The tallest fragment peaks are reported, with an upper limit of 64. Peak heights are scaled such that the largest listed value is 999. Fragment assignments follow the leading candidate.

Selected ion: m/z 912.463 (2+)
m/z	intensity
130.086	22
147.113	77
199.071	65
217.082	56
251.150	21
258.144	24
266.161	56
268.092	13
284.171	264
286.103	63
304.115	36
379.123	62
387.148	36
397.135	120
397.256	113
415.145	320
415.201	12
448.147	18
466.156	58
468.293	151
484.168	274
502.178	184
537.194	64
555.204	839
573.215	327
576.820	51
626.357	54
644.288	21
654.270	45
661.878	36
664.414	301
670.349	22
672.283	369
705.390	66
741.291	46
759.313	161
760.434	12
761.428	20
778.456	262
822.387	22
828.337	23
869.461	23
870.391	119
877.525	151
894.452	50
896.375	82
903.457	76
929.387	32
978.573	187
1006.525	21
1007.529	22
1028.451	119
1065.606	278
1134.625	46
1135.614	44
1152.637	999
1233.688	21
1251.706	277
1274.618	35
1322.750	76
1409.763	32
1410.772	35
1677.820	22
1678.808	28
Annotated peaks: 130.086: y1-NH3, 147.113: y1, 199.071: b2, 217.082: int. SE, 251.150: int. IH, 258.144: int. SAV, 266.161: y2-H2O, 268.092: b3-H2O, 284.171: y2, 286.103: b3, 304.115: int. SSE, 387.148: a4, 397.135: b4-H2O, 397.256: y3, 415.145: b4, 468.293: y4, 484.168: b5-H2O, 502.178: b5, 555.204: b6-H2O, 573.215: b6, 576.820: y11 2+, 626.357: y12 2+, 644.288: a7, 654.270: b7-H2O, 661.878: y13 2+, 664.414: y6, 672.283: b7, 705.390: y14 2+, 759.313: b8, 761.428: y7-NH3, 778.456: y7, 828.337: b9-H2O, 877.525: y8, 903.457: p-H2O 2+, 929.387: b10-H2O, 978.573: y9, 1028.451: b11-H2O, 1065.606: y10, 1134.625: y11-H2O, 1135.614: y11-NH3, 1152.637: y11, 1233.688: y12-H2O, 1251.706: y12, 1322.750: y13, 1409.763: y14, 1410.772: y14 isotope, 1677.820: b17
Sequence: (-17.03)-QSSESAVSSTVNPVAIHK, firm
PTMs: cyclisation to pyroglutamate on the N-terminus
Elemental formula: C77H126N22O29
Explained intensity: 91%
Cleavages seen: 15 of 17
Protein's organism: Homo sapiens
Precursor neutral mass: 1822.911 Da

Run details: Source species: Homo sapiens. The protein sample was treated with trypsin for digestion. Fragmentation: HCD.